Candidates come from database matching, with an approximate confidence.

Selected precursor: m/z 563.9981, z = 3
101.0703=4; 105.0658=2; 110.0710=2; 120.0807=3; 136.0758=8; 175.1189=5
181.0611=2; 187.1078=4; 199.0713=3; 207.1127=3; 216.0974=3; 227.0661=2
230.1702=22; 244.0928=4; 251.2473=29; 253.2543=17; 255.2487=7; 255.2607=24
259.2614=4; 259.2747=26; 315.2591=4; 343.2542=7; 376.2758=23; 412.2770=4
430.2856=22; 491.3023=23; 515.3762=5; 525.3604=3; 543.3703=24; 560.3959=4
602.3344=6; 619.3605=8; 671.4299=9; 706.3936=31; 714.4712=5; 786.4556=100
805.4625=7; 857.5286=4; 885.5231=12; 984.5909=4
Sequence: [TMT6plex]-ISLQDVVSQDK[TMT6plex]
Probability correct: 99%
Modified residues: a TMT 6/10/11-plex tag on the N-terminus and a TMT 6/10/11-plex tag on K11 | Calculated monoisotopic mass: 1688.9714 Da | Error: +0.6 ppm | Explained intensity: 69% | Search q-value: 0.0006 | Protein match: Ras GTPase-activating-like protein IQGAP1 (MGAL_10B071058, A0A8B6EJ05) | Organism: Mytilus galloprovincialis | Observed mass: 1688.972 Da | Residues whose order the peaks leave open: none
What each peak is:
786.4556 → b5
706.3936 → y4
543.3703 → b3
376.2758 → y1
491.3023 → y2
430.2856 → b2
230.1702 → whole tag
885.5231 → b6
671.4299 → b4
619.3605 → y3
343.2542 → b1
805.4625 → y5
602.3344 → y3-NH3
515.3762 → a3
101.0703 → Q immonium
315.2591 → a1
412.2770 → b2-H2O
244.0928 → QD internal
187.1078 → VS internal
857.5286 → a6
984.5909 → b7
525.3604 → b3-H2O
216.0974 → SQ internal

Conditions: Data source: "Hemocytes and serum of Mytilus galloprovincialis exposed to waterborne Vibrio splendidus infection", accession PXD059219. The material is from Mytilus galloprovincialis. Sample details: run type: fraction series; material: hemocytes; tmt mix: 5 control and 5 Vibrio splendidus infected pools; fraction: high pH fraction 5. Digestion enzyme: trypsin. Instrument of acquisition: LTQ Orbitrap Elite.